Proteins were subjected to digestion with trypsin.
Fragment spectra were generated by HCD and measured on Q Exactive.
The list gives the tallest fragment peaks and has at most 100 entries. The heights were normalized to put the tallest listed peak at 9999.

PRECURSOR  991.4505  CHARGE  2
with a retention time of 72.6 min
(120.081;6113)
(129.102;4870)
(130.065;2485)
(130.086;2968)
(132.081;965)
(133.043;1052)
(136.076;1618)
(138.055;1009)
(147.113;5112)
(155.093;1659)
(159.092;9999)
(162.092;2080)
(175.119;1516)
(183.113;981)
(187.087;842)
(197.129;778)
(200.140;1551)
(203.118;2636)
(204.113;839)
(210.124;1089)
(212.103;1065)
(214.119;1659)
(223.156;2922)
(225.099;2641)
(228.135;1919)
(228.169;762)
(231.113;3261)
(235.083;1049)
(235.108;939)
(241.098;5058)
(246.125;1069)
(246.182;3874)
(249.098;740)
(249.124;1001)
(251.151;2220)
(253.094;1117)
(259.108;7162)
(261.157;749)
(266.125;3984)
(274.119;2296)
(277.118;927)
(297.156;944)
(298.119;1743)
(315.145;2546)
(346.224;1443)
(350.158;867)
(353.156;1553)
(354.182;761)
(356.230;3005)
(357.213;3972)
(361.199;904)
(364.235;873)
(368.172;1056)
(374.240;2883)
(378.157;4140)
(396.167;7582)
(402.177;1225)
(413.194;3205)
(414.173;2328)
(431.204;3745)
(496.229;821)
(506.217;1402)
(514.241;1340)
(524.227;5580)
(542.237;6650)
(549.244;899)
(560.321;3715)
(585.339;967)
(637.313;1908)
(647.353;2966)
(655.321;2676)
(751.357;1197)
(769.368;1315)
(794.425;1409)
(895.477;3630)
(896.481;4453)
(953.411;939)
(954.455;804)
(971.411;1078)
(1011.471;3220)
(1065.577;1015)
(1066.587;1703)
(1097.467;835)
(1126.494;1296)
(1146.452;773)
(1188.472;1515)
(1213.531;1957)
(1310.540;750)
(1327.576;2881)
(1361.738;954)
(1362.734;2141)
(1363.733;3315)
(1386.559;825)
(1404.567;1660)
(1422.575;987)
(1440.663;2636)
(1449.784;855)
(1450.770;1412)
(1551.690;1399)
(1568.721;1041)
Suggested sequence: (ac)-FSHQLNSDGC(cam)FSWQVK (high, 85%); or anything else (very low, 15%)
Mass error: +3.8 ppm; Order taken from the database: F1-S2
Peaks accounted for:
y1 147.113
y2 246.182
y3 374.240
y4 560.321
y5 647.353
y6 794.425
y7 954.455
y8 1011.471
y9 1126.494
y10 1213.531
y11 1327.576
y12 1440.663
y13 1568.721
b2 277.118
b3 414.173
b4 542.237
b5 655.321
b6 769.368
b10 1188.472
b12 1422.575
y1-H2O 129.102
y1-NH3 130.086
y2-H2O 228.169
y3-H2O 356.230
y3-NH3 357.213
y11-NH3 1310.540
y13-NH3 1551.690
b2-H2O 259.108
b3-H2O 396.167
b4-H2O 524.227
b5-H2O 637.313
b6-H2O 751.357
b8-H2O 953.411
b9-NH3^2+ 506.217
b12-H2O 1404.567
a1 162.092
a2 249.124
a4 514.241
internal LN-CO 200.140
internal SH 225.099
internal LN 228.135
internal FS 235.108
internal SW-CO 246.125
internal HQ 266.125
internal SW 274.119
internal WQ 315.145
internal SHQ 353.156
internal SWQ 402.177
internal FSWQ 549.244
immonium F 120.081
immonium C(cam) 133.043
immonium W 159.092